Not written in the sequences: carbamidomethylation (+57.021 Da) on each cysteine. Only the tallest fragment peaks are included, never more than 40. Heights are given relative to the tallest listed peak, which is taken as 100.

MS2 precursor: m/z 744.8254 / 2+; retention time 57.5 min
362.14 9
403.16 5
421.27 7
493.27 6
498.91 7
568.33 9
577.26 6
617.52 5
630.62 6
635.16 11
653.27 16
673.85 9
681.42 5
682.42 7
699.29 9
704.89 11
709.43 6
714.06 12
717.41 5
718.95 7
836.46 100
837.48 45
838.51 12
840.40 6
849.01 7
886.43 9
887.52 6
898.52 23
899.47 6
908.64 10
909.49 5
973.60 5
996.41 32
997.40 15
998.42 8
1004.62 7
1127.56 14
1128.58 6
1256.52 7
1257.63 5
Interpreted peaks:
ion	m/z
b3	362.14
y3-H2O	403.16
y3	421.27
b4	493.27
y8++	498.91
y4	568.33
b5-H2O	635.16
b5	653.27
y5	682.42
y7	836.46
y7 isotope	837.48
y8	996.41
y8 isotope	997.40
y9	1127.56
y9 isotope	1128.58
y10	1256.52
y10 isotope	1257.63
Possible peptides:
* TMEMCPGNFFVR (0.99)
PTMs: only the fixed ones | Formula: C64H97N17O18S3 | Share of listed intensity explained: 62% | Backbone bonds with an ion: 7 of 11 | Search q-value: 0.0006 | Order not fixed by the main ion series: T1-M2, P6-G7, F10-R12

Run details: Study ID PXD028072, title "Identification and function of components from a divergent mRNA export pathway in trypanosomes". The sample comes from Trypanosoma cruzi Dm28c. Sample conditions: strain: Dm28c; treatment: pull-down bait TcSub2. Protein digestion was performed with trypsin. Source instrument: LTQ Orbitrap XL ETD. Expect fragment mass errors of up to 0.5 m/z.